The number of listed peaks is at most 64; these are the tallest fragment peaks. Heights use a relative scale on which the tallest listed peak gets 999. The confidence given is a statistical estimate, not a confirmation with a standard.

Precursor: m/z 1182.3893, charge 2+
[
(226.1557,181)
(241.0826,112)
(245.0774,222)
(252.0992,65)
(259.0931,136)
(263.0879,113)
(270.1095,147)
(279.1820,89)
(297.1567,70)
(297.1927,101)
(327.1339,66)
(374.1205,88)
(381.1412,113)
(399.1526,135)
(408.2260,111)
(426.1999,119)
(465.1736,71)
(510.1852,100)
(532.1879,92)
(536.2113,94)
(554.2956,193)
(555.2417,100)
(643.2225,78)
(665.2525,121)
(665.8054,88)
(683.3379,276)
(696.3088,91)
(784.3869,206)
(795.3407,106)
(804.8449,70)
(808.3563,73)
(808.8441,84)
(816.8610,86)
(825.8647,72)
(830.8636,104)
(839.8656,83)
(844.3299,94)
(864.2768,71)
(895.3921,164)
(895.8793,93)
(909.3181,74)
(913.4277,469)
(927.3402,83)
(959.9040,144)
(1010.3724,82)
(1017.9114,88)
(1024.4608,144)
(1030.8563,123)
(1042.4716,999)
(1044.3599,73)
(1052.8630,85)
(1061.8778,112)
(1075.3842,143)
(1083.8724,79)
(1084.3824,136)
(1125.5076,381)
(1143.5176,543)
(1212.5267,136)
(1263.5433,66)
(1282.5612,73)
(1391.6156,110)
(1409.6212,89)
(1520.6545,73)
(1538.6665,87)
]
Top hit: KPAQEETEETS[Phospho]S[Phospho]QES[Phospho]AEED 85% / KPAQEETEET[Phospho]SS[Phospho]QES[Phospho]AEED 10%
The peaks do not settle the modification site.
PTMs: phosphorylation on S11, phosphorylation on S12 and phosphorylation on S15
Calculated monoisotopic mass: 2362.7652 Da
Mass error: -0.5 ppm
Bond coverage: 9 of 18
Neutral mass: 2362.764 Da
Order not shown by the fragments: K1-P2, Q4-E5, S11-E17, E18-D19
Assigned peaks, assuming the first:
226.1557: b2
241.0826: EE-H2O internal
245.0774: y2-H2O
259.0931: EE internal
263.0879: y2
279.1820: b3-H2O
297.1567: PAQ internal
297.1927: b3
374.1205: y3-H2O
408.2260: b4-NH3
426.1999: PAQE internal
532.1879: y5-H3PO4
554.2956: b5
555.2417: PAQEE internal
683.3379: b6
784.3869: b7
913.4277: b8
1024.4608: b9-H2O
1042.4716: b9
1125.5076: b10-H2O
1143.5176: b10

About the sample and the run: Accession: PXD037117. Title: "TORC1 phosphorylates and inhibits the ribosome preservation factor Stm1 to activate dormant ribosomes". The study covers Saccharomyces cerevisiae and Homo sapiens. Recorded for this sample: extract: phosphopeptides (Fe(III)-IMAC enrichment). Acquisition instrument: Orbitrap Fusion Lumos.